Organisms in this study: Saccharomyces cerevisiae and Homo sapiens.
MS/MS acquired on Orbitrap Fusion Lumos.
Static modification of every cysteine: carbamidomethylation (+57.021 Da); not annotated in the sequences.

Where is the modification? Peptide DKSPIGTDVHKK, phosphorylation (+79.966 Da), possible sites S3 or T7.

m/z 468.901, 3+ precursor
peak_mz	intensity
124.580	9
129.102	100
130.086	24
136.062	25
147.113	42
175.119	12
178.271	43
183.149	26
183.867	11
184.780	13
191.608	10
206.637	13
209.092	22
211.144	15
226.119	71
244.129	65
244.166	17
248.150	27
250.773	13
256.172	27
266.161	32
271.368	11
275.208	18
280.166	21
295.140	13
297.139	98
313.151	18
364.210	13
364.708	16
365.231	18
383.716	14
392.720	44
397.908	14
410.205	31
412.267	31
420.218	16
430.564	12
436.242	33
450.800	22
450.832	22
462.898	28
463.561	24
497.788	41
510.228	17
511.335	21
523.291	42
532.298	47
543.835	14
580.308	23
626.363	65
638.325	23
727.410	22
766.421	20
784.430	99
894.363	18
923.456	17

Fits S3, not T7: y7^2+ at 392.720, y9^2+ at 497.788 and y7 at 784.430. The residue carrying it is S3: DKS(+79.97)PIGTDVHKK.

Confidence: 99%
Assignments: {"129.102": "y1-18", "130.086": "y1-17", "147.113": "y1", "183.149": "internal PI-28", "206.637": "y3^2+", "211.144": "internal PI", "226.119": "b2-18", "244.129": "b2", "256.172": "y4^2+", "266.161": "internal HK", "275.208": "y2", "313.151": "b3-98", "364.210": "y6^2+", "365.231": "internal VHK", "383.716": "y7-18^2+", "392.720": "y7^2+", "410.205": "b4-98", "412.267": "y3", "430.564": "y11^3+", "436.242": "p-98^3+", "462.898": "p-18^3+", "497.788": "y9^2+", "511.335": "y4", "523.291": "b5-98", "532.298": "y10-98^2+", "580.308": "b6-98", "626.363": "y5", "727.410": "y6", "766.421": "y7-18", "784.430": "y7", "894.363": "b8"}